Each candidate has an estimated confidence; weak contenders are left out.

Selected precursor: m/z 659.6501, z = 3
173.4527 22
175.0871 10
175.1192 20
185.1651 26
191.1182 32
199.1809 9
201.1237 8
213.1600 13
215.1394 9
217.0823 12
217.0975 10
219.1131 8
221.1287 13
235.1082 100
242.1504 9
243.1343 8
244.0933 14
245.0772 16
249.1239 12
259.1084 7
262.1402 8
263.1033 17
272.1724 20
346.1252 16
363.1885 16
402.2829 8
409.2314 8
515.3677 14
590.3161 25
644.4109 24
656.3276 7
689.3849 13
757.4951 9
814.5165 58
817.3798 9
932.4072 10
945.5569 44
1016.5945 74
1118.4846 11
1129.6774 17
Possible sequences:
#1 VLEFGLAEWDNMYHPR (90%)
Modifications: none | Theoretical neutral mass: 1975.9251 Da | Share of listed intensity explained: 15% | Measured neutral mass: 1975.928 Da | Order taken from the database: V1-L2, E3-E8, N11-Y13
Fragment matches: a2 at 185.1651 | y1 at 175.1192 | y2 at 272.1724 | b2 at 213.1600 | y8 at 1118.4846 | y7 at 932.4072 | y6 at 817.3798 | y3 at 409.2314

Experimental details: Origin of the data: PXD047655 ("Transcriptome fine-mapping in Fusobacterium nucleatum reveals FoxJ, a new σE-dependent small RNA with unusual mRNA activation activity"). Sample source (organism): Fusobacterium nucleatum subsp. nucleatum ATCC 23726. Experimental condition: strain: ATCC 23726; material: cells; genome: NZ_CP028109.1. The protease here was trypsin. Precursors were fragmented using HCD; instrument: Orbitrap Fusion.